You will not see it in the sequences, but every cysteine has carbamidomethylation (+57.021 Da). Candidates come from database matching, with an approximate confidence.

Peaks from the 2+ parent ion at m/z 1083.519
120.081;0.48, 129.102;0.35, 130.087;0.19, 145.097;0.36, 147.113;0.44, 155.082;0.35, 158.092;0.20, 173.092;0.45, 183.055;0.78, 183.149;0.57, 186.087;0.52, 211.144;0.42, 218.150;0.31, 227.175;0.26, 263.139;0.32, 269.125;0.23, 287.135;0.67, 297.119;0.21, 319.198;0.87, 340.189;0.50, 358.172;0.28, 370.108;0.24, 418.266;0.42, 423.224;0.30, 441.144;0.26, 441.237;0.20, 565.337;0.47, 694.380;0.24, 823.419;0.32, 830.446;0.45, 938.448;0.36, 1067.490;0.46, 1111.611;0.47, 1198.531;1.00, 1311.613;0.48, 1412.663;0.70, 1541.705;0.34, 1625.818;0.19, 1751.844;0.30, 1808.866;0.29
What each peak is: y(1) +K = 147.113; y(2) +A = 218.150; y(3) +T = 319.198; y(4) +V = 418.266; y(5) +F = 565.337; y(6) +E = 694.380; y(7) +E = 823.419; y(8) +D = 938.448; y(9) +E = 1067.490; y(10) +M = 1198.531; y(11) +I = 1311.613; y(12) +T = 1412.663; y(13) +E = 1541.705; y(15) +PL = 1751.844; y(16) +G = 1808.866; b(2) +TA = 173.092; b(3) +N = 287.135; b(4) +A = 358.172; y(1)-H2O = 129.102; y(1)-NH3 = 130.087; b(2)-H2O = 155.082; b(3)-H2O = 269.125; a(2) = 145.097; internal AN-CO = 158.092; internal PL-CO = 183.149; internal AN = 186.087; internal PL = 211.144; internal PLE = 340.189; internal PLET = 441.237; imm(F) = 120.081
Sequence: TANAGPLETIMEDEEFVTAK
Estimated probability: 0.99
Mods: none
Chemical formula: C93H148N22O35S
Calculated mass: 2165.0198 Da
Share of listed intensity explained: 78%
Backbone bonds with an ion: 17 of 19
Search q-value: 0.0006

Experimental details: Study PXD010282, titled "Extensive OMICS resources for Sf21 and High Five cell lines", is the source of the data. The study's record names Spodoptera frugiperda and Trichoplusia ni. The sample: strain: Sf21; material: cells; extract: tryptic peptides, high pH reversed-phase prefractionated; method: MaxQuant Andromeda peak list, HCD FTMS. Digested with trypsin. Fragment peaks have been charge-reduced to 1+ wherever their charge could be determined.